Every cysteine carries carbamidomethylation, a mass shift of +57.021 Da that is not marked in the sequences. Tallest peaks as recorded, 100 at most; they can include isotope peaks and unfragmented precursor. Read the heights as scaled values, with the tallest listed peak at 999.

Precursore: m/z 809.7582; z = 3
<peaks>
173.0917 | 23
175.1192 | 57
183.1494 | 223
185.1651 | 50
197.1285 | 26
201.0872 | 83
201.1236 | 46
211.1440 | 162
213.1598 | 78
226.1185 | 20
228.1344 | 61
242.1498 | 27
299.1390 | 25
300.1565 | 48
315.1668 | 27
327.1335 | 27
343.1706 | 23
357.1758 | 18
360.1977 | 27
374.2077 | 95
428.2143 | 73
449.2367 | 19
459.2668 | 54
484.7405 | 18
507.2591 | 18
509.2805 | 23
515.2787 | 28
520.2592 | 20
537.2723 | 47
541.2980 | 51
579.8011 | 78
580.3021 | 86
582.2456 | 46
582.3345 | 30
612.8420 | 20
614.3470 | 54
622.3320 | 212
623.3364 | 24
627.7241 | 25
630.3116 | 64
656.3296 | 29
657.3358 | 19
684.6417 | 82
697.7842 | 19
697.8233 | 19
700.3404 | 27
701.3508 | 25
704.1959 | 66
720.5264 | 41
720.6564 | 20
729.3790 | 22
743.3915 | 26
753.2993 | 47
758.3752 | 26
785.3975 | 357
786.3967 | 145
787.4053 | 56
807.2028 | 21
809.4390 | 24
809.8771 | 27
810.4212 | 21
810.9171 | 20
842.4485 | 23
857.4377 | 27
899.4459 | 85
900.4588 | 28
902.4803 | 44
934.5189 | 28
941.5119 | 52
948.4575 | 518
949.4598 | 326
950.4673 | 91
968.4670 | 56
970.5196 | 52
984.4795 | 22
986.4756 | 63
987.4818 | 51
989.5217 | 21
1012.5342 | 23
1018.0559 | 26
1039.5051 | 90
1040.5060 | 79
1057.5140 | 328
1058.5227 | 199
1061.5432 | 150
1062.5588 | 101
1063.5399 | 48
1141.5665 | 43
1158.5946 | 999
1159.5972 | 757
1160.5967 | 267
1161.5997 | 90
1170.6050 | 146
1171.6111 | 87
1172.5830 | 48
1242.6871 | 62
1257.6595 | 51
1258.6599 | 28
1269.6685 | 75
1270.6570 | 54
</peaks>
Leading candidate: unassigned
Observed mass: 2426.253 Da

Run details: Cleaved with trypsin. The mass spectrometer used was Q Exactive HF, with HCD as the fragmentation method.